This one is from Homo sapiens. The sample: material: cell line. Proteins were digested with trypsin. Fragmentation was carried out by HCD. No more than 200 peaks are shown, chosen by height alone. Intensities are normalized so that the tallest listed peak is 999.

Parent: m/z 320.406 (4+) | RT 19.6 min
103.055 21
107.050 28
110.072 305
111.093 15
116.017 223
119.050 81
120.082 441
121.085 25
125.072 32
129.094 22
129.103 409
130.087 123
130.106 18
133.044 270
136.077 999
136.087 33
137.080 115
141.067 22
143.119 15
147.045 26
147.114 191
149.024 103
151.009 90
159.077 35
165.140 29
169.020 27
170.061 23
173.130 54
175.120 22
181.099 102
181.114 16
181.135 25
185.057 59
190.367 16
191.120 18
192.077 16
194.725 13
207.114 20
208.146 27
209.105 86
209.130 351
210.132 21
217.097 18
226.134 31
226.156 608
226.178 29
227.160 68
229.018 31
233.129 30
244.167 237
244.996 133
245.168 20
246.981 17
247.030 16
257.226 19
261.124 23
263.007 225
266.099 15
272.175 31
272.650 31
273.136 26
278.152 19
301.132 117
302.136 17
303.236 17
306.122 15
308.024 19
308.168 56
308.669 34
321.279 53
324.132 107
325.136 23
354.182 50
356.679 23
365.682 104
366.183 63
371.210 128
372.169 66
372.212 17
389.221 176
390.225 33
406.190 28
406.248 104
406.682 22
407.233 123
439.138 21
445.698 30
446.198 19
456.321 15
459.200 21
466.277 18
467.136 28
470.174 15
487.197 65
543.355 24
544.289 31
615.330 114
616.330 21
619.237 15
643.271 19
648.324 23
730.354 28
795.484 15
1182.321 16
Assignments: 147.11 -> y1 +K; 244.17 -> y2 +P; 407.23 -> y3 +Y; 544.29 -> y4 +H; 272.65 -> y4++; 615.33 -> y5 +A; 308.17 -> y5++; 730.35 -> y6 +N[Deamidated]; 365.68 -> y6++; 445.70 -> y7++ +C[Carbamidomethyl]; 226.16 -> b2 +KP; 389.22 -> b3 +Y; 129.10 -> y1-H2O; 130.09 -> y1-NH3; 208.15 -> b2-H2O; 209.13 -> b2-NH3; 371.21 -> b3-H2O; 324.13 -> b5-NH3++; 209.11 -> int AH; 233.13 -> int PY-CO; 261.12 -> int PY; 273.14 -> int HY-CO; 301.13 -> int HY; 372.17 -> int AHY; 487.20 -> int N[Deamidated]AHY; 110.07 -> imm(H); 133.04 -> imm(C(cam)); 136.08 -> imm(Y); 130.11 -> y1-H2O 13C; 137.08 -> imm(Y) 13C; 210.13 -> b2-NH3 13C; 227.16 -> b2 13C; 245.17 -> y2 13C; 302.14 -> int HY 13C; 308.67 -> y5++ 13C; 366.18 -> y6++ 13C; 372.21 -> b3-H2O 13C; 390.23 -> b3 13C; 446.20 -> y7++ 13C; 616.33 -> y5 13C
Rank 1: KPYC[Carbamidomethyl]N[Deamidated]AHYPK
Confidence: 0.99
PTMs: carbamidomethylation on C4 and deamidation on N5; Chemical formula: C58H83N15O16S; Monoisotopic mass: 1277.5863 Da; Explained intensity: 65%; Bonds covered: 8 of 9; Residues whose order the peaks leave open: K1-P2